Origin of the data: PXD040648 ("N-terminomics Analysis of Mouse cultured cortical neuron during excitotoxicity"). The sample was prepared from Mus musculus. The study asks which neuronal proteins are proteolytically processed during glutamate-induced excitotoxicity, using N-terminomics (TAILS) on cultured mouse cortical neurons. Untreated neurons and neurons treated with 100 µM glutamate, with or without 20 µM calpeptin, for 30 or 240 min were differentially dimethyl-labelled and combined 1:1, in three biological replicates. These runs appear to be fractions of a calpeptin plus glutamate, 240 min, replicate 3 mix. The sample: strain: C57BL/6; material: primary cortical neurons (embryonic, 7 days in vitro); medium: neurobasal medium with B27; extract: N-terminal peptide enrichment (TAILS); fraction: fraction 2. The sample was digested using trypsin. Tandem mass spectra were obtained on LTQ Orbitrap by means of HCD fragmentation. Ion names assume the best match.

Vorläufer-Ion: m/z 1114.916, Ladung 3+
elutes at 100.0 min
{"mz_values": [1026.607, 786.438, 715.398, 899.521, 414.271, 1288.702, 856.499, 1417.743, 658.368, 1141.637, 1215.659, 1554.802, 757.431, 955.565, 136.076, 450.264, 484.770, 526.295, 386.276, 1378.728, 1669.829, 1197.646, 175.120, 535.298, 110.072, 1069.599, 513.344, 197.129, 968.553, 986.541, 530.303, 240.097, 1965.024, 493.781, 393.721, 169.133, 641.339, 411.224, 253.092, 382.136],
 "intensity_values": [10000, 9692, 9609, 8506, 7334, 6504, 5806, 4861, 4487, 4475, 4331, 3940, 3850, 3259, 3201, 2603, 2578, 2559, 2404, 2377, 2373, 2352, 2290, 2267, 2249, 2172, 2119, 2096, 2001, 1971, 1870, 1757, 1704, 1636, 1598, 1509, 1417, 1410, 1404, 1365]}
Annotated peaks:
ion	m/z
y1 +R	175.120
y6	530.303
y8 +GA	658.368
y9 +V	757.431
y10 +V	856.499
y11 +V	955.565
y12 +A	1026.607
y13 +D	1141.637
y14 +F	1288.702
y15 +E	1417.743
y16 +H	1554.802
y17 +D	1669.829
y20 +PVV	1965.024
b4	414.271
b5 +V	513.344
b7 +SD	715.398
b8 +A	786.438
b8 2+	393.721
b9 +I	899.521
b9 2+	450.264
b10 +S	986.541
b10 2+	493.781
b12 +TQ	1215.659
b13 +Y	1378.728
y8-NH3	641.339
b10-H2O	968.553
b10-H2O 2+	484.770
b11-H2O	1069.599
b11-H2O 2+	535.298
b12-H2O	1197.646
a4	386.276
internal-PV-CO	169.133
internal-PV	197.129
internal-DH	253.092
internal-DHE	382.136
internal-PVVD	411.224
immonium H	110.072
immonium Y	136.076
Hits: {"(me2)-ASAK(me2)VSDAISTQYPVVDHEFDAVVVGAGGAGLR": "probable"}
Elemental formula: C148H236N40O48
Intensity explained: 97%
Cleavages seen: 20 of 32
Protein: Succinate dehydrogenase [ubiquinone] flavoprotein subunit, mitochondrial (Sdha, Q8K2B3)
Residues: 43-75
Organism: Mus musculus
Precursor neutral mass: 3341.726 Da